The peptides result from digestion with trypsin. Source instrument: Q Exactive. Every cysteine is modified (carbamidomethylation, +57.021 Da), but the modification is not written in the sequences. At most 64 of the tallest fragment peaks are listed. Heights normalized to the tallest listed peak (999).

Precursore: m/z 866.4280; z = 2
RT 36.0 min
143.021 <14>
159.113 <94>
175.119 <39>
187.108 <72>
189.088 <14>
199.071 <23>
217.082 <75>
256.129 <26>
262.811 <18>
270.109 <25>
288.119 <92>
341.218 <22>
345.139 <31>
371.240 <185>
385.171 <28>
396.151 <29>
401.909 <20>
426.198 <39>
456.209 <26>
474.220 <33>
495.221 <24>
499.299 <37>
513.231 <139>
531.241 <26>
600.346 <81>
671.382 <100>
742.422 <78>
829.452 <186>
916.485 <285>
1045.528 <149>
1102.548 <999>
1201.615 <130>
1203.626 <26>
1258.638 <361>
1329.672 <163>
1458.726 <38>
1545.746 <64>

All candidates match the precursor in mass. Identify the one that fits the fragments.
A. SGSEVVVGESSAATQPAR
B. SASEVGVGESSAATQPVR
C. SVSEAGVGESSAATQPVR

SVSEAGVGESSAATQPVR, choice C.

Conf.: 99%
Ions assigned: 159.113 = a2, 175.119 = y1, 187.108 = b2, 189.088 = SE-CO internal, 199.071 = SE-H2O internal, 217.082 = SE internal, 256.129 = b3-H2O, 270.109 = SEA-H2O internal, 288.119 = SEA internal, 345.139 = SEAG internal, 371.240 = y3, 385.171 = b4-H2O, 456.209 = b5-H2O, 474.220 = b5, 499.299 = y4, 513.231 = b6-H2O, 531.241 = b6, 600.346 = y5, 671.382 = y6, 742.422 = y7, 829.452 = y8, 916.485 = y9, 1045.528 = y10, 1102.548 = y11, 1201.615 = y12, 1258.638 = y13, 1329.672 = y14, 1458.726 = y15, 1545.746 = y16